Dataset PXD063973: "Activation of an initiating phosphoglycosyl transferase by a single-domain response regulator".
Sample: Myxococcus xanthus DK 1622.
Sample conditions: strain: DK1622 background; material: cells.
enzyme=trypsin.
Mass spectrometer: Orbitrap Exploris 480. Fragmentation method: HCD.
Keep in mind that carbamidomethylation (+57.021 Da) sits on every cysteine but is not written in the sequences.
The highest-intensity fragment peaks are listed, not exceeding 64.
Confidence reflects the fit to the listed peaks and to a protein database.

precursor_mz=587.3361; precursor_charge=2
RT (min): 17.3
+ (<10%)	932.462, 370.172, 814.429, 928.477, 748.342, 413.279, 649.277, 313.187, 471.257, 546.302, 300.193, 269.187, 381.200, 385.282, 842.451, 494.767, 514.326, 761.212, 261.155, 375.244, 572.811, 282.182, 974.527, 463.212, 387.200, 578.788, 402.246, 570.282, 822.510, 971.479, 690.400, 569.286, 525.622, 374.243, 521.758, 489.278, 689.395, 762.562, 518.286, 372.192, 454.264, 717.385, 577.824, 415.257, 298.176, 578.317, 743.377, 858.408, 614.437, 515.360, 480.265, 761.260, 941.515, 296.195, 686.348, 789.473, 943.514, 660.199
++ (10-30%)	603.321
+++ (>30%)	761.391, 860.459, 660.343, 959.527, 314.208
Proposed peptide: TIVVTGGGSGIGR
Confidence: highly likely, 90%
Formula: C49H88N16O17; Error: +5.4 ppm; Intensity explained: 75%; Backbone bonds with an ion: 8 of 12; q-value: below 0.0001; Neutral mass: 1172.658 Da; Order not shown by the fragments: T1-I2, G10-R13
Peak identities: y4 = 402.246 | y5 = 489.278 | y6 = 546.302 | y7 = 603.321 | y8 = 660.343 | y9 = 761.391 | y9++ = 381.200 | y10 = 860.459 | y11 = 959.527 | y11++ = 480.265 | b3 = 314.208 | b4 = 413.279 | b5 = 514.326 | y9-H2O = 743.377 | y9-H2O++ = 372.192 | y10-H2O = 842.451 | y11-H2O = 941.515 | y11-H2O++ = 471.257 | b3-H2O = 296.195 | a4 = 385.282 | int. VVT-H2O = 282.182 | int. VVT = 300.193